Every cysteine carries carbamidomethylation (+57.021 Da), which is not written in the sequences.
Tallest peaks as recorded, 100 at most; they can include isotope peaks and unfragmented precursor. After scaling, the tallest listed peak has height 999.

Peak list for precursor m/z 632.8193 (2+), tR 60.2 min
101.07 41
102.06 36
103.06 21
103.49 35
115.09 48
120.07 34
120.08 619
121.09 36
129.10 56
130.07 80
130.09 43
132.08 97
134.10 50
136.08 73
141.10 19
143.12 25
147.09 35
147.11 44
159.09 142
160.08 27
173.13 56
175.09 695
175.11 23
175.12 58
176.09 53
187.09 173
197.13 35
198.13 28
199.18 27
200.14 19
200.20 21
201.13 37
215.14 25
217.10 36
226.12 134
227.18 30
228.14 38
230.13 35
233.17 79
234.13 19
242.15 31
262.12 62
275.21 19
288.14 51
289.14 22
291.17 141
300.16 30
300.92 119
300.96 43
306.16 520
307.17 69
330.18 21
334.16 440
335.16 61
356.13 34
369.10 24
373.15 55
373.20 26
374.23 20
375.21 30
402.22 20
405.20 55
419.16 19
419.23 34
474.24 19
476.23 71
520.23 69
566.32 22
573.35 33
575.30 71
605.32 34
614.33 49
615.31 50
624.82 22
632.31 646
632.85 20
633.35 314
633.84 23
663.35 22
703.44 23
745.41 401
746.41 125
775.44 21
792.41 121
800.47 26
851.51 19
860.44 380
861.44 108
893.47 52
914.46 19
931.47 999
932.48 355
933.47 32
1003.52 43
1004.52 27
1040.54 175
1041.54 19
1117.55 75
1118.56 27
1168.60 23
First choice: FWADLGVD(-h2o)GFR (prob. 85%); alternatively anything else (prob. 15%)
Mods: dehydration on D8
Calculated monoisotopic mass: 1263.6037 Da
Matched intensity: 50%
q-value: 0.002
Order not shown by the fragments: L5-G6, D8-F10
Assigned peaks: 120.08 imm F; 121.09 imm F M+1; 159.09 imm W; 175.12 y1; 300.16 int. ADL; 306.16 a2; 307.17 a2 M+1; 334.16 b2; 335.16 b2 M+1; 373.15 int. WAD; 405.20 b3; 476.23 y4; 520.23 b4; 575.30 y5; 615.31 b5-H2O; 745.41 y7; 746.41 y7 M+1; 860.44 y8; 861.44 y8 M+1; 931.47 y9; 932.48 y9 M+1; 1117.55 y10; 1118.56 y10 M+1

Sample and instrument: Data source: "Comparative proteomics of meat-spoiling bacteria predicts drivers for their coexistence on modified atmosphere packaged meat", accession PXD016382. Recorded for this sample: material: bacterial cells; medium: meat simulation medium; time: exponential growth phase. The digest was prepared with trypsin. Setup: Q Exactive HF-X, HCD.